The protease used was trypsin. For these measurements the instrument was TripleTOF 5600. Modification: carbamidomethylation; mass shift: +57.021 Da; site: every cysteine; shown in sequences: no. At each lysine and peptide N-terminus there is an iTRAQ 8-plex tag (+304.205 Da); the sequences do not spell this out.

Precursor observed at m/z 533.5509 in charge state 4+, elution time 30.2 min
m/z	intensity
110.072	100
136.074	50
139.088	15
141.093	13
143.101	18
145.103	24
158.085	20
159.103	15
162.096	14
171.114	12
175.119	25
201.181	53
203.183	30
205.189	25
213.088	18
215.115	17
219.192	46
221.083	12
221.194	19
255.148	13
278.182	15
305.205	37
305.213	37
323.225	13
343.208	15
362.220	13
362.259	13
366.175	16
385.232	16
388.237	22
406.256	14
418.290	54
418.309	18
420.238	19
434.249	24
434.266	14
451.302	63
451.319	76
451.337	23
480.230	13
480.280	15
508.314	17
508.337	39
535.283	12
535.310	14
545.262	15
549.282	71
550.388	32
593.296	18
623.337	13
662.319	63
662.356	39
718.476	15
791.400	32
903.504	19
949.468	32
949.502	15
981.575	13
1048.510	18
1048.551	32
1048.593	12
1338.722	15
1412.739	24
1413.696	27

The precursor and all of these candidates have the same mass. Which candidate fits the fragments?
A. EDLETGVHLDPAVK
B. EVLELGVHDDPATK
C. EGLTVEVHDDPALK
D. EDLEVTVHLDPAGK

Option A. A count of matched b and y ions gives 11 for A, 2 for B, 2 for C and 6 for D.

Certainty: confident
Labelled peaks:
110.072 imm H
366.175 int. HLD
406.256 a1
434.249 b1
451.319 y1
549.282 b2
550.388 y2
593.296 b8++
662.356 b3
718.476 y4
791.400 b4
949.468 b6
1048.551 b7
1413.696 b10